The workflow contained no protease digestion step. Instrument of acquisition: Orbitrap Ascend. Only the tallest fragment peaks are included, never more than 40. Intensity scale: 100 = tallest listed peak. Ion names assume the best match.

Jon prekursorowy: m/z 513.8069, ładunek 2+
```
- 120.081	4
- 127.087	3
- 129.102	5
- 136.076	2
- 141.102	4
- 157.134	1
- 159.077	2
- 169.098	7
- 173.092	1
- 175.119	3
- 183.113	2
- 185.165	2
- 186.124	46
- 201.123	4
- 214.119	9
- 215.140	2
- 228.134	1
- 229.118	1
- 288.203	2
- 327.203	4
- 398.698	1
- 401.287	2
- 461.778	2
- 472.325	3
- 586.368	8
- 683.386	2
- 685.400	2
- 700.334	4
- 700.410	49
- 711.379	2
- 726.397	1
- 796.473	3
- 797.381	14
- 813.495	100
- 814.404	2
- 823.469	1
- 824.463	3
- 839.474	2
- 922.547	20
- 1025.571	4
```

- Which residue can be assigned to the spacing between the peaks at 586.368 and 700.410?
  The gap equals 114.042 and corresponds to asparagine (N), which has a residue mass of 114.043.

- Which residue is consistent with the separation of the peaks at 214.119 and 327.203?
  Peak-to-peak difference 113.084; matches leucine or isoleucine (L/I), residue mass 113.084.

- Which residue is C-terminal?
  Arginine, i.e. R.

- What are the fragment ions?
  y1 175.119
a2 186.124
b2 214.119
internal-IN 228.134
y2 288.203
b3 327.203
y3 401.287
y4 472.325
y5 586.368
y6-NH3 683.386
y6 700.410
y7-NH3 796.473
y7 813.495

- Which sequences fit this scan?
  NVINNAILR (very strong)

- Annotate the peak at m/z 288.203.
  m/z 288.203 is assigned as y2, that is, the last 2 residues (LR), charge 1+.

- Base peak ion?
  m/z 813.495 is y7: the last 7 residues (INNAILR), charge 1+.

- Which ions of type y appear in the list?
  y1, y2, y3, y4, y5, y6 and y7.

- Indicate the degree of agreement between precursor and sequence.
  The calculated m/z comes out at 513.8064, for an error of +1.0 ppm.